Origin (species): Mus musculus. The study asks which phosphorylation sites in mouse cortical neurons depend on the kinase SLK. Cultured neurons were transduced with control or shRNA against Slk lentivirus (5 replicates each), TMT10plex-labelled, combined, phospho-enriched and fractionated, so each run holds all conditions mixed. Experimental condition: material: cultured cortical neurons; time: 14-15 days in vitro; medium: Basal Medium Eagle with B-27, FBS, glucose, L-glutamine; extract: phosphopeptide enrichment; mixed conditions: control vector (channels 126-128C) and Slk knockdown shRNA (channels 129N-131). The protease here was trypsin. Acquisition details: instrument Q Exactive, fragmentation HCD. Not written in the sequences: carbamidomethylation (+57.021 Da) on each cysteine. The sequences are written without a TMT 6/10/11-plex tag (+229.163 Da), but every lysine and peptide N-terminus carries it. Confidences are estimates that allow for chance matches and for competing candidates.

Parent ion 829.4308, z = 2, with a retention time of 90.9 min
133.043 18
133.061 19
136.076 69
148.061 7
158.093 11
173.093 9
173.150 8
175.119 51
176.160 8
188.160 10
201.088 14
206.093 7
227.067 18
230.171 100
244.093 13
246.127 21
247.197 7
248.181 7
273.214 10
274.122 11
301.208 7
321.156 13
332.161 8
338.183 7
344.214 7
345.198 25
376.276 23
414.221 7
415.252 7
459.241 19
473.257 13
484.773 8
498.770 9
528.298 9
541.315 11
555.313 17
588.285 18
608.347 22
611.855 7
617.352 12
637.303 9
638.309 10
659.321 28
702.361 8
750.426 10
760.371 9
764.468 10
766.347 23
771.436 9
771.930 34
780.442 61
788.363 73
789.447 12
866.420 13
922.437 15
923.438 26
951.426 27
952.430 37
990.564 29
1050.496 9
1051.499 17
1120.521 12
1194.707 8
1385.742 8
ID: DS(+79.97)RPESIIIYR
Posterior probability: 0.99
Molecular formula: C67[13C]4H118N18[15N]O24P; Calculated monoisotopic mass: 1656.8439 Da; Error: +1.9 ppm; Intensity explained: 38%; Cleavages seen: 5 of 10; Protein match: Transmembrane protein 169 (Tmem169, Q8BG50); Protein positions: 46-56; Precursor neutral mass: 1656.847 Da
Labelled peaks: 175.119 -> y1 | 338.183 -> y2 | 764.468 -> y6 | 990.564 -> y8 | 345.198 -> b1 | 158.093 -> y1-NH3 | 321.156 -> y2-NH3 | 608.347 -> y10-H3PO4++ | 414.221 -> b2-H3PO4 | 498.770 -> b7-H3PO4++ | 555.313 -> b8-H3PO4++ | 611.855 -> b9-H3PO4++ | 780.442 -> precursor-H3PO4++ | 136.076 -> Y immonium | 230.171 -> tag ion